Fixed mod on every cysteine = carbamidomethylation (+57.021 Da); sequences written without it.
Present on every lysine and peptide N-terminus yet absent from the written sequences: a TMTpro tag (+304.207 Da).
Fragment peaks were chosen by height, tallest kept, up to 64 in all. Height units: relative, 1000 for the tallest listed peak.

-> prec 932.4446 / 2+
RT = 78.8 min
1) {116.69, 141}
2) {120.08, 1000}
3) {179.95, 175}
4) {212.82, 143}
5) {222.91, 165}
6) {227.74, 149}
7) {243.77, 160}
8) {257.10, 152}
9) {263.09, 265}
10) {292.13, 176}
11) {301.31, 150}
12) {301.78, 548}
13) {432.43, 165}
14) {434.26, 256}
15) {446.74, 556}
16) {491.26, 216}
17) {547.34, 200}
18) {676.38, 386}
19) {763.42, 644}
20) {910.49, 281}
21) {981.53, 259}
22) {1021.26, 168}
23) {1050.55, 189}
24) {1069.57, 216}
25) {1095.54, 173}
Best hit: ELESFASESGFLDE
Chance of being right: 99%
Could also be: none close
Chemical formula: C76[13C]7H123N15[15N]2O31 | Theoretical neutral mass: 1862.8746 Da | Order taken from the database: S7-L12, D13-E14
Assignments:
120.08: immonium F
263.09: y2+
292.13: internal-SGF
434.26: b1+
547.34: b2+
676.38: b3+
763.42: b4+
910.49: b5+
981.53: b6+
1050.55: b7-H2O+

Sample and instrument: Sample origin: Arabidopsis thaliana. Conditions of this sample: material: seedlings; medium: MS solid medium. Cleaved with trypsin. Fragmentation: HCD; instrument: Q Exactive HF.